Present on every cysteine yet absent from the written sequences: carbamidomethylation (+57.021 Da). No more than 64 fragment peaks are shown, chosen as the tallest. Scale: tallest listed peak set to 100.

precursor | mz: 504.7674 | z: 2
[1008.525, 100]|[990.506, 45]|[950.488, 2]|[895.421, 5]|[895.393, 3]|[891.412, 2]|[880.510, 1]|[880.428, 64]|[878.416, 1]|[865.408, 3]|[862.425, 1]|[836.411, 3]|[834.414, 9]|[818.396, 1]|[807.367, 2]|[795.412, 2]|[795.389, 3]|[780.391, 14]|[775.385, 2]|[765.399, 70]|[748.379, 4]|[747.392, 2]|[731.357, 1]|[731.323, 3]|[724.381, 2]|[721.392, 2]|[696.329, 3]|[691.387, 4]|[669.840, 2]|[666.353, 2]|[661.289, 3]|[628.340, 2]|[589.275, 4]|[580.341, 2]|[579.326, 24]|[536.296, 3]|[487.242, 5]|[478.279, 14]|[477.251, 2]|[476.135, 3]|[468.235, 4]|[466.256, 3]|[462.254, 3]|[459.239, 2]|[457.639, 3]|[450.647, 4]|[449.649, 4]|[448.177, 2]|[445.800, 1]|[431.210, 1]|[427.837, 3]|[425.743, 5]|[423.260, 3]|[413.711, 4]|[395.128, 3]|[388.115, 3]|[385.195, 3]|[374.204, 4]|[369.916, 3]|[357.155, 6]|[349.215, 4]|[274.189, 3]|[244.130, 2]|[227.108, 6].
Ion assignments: 244.130 -> b2 | 274.189 -> y2 | 374.204 -> y6-H2O++ | 478.279 -> y4 | 579.326 -> y5 | 747.392 -> y6-H2O | 748.379 -> y6-NH3 | 765.399 -> y6 | 834.414 -> b7 | 862.425 -> y7-H2O | 880.428 -> y7 | 1008.525 -> precursor
Rank 1: KDWTGFVR (prob. 99%)
Formula: C47H69N13O12 | Error: +1.4 ppm | Share of listed intensity explained: 59% | Cleavages seen: 6 of 7 | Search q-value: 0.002 | Source protein: Outer membrane protein (CCNA_03609, A0A0H3CCM9) | Protein positions: 63-70 | Measured neutral mass: 1007.520 Da | Order taken from the database: G5-F6

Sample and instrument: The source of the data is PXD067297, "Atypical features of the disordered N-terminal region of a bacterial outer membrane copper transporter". This sample is of Caulobacter vibrioides NA1000 origin. Experimental condition: strain: NA1000; medium: PYE. The digest was prepared with trypsin. Mass spectrometer: timsTOF Pro.